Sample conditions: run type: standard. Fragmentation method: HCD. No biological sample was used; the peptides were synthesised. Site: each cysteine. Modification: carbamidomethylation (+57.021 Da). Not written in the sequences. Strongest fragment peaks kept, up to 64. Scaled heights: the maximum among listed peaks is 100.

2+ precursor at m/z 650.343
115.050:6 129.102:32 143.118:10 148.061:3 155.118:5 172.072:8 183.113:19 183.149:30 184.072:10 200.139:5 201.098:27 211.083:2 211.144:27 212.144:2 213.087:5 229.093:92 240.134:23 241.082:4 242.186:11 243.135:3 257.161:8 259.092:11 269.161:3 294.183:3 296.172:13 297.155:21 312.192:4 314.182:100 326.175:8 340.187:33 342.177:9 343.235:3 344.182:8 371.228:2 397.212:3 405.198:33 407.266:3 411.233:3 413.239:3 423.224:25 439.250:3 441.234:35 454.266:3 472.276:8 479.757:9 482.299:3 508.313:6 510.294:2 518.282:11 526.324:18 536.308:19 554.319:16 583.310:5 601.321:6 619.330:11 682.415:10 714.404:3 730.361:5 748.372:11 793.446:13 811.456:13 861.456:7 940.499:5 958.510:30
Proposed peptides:
#1 GGGGIPLETLKEE (99%)
PTMs: none
Chemical formula: C56H94N14O21
Fragment ions:
  314.182 a5
  229.093 b4
  441.234 PLET internal
  340.187 PLE internal
  405.198 y3
  958.510 y8
  201.098 a4
  554.319 PLETL internal
  619.330 y5
  748.372 y6
  259.092 y2-H2O
  518.282 y4
  682.415 PLETLK internal
  342.177 b5
  479.757 y8++
  472.276 ETLK internal
  172.072 b3
  344.182 LET internal
  861.456 y7
  601.321 y5-H2O
  115.050 b2
  730.361 y6-H2O
  940.499 y8-H2O
  148.061 y1
  343.235 TLK internal
  371.228 LKE internal
  211.083 b4-H2O